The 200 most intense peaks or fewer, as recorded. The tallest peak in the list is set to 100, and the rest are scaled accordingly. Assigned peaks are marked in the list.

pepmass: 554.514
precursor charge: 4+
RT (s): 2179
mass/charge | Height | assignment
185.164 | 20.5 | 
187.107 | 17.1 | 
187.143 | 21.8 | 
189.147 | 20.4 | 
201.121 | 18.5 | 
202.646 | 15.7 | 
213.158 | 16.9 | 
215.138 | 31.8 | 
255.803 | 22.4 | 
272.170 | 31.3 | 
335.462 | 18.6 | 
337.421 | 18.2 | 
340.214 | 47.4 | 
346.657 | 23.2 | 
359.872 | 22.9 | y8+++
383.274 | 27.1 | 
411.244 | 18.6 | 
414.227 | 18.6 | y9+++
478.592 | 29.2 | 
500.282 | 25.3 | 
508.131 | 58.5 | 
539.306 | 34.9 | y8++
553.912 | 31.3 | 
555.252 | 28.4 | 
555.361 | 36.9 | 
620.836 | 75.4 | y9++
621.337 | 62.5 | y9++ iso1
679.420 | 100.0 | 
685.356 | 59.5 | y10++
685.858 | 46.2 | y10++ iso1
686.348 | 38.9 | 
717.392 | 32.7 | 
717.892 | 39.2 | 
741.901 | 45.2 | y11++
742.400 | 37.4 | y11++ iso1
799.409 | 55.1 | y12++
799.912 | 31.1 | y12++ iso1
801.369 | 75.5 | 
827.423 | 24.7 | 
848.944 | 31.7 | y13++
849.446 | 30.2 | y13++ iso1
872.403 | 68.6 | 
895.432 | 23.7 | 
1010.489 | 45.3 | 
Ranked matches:
1. ENC[Carbamidomethyl]DVDLEYHVRPWQVR: 90%
PTMs: carbamidomethylation on C3 | Elemental formula: C96H143N29O30S | Theoretical neutral mass: 2214.0276 Da | Cleavages seen: 6 of 16 | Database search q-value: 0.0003 | Organism: Mycolicibacterium smegmatis | Observed mass: 2214.027 Da | Residues whose order the peaks leave open: E1-D4, H10-R17
Probable second peptide in the scan: RIIPQALADADVEPR, charge 3, m/z 555.31; its peaks: 272.170 y2, 383.274 b3, 500.282 y4, 679.420 b6, 686.348 y6, 801.369 y7, 872.403 y8

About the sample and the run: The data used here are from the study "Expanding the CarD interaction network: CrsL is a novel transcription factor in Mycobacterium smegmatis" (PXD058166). Species of origin: Mycolicibacterium smegmatis. Recorded for this sample: material: cells; genotype: ApeB-FLAG; treatment: anhydrotetracycline induction; dose: 10 ng/mL anhydrotetracycline; time: stationary phase (24 h); medium: Middlebrook 7H9 with 0.2% glycerol and 0.05% Tween 80; extract: anti-FLAG immunoprecipitation eluate. The protease here was trypsin. Mass spectrometer Orbitrap Fusion Lumos, fragmentation HCD.